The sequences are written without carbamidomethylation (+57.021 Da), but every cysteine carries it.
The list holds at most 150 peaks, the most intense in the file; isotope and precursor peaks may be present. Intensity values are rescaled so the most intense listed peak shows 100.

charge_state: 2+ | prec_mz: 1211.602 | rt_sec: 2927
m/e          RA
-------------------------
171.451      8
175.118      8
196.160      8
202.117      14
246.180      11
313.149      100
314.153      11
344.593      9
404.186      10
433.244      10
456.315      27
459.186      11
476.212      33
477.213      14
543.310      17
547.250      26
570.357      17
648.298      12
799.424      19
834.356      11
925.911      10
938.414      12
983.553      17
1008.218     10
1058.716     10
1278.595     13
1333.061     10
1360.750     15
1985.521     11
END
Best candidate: (+26.02)-TGQYATGEEVLTYLANDNPIVK [very likely]
Mods: an acetaldehyde adduct on the N-terminus | Theoretical neutral mass: 2421.2064 Da | Explained intensity: 67% | Species: Flavobacterium johnsoniae
Identified fragments: 246.180 y2; 313.149 b3; 314.153 b3 13C; 456.315 y4; 459.186 b4-NH3; 476.212 b4; 477.213 b4 13C; 547.250 b5; 570.357 y5; 648.298 b6; 799.424 y7; 834.356 b8; 983.553 y9; 1360.750 y12

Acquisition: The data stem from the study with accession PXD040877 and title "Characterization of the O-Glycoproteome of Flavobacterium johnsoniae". The biological source of the sample is Flavobacterium johnsoniae UW101. The digesting enzyme was trypsin. MS/MS acquired on Orbitrap Fusion Lumos.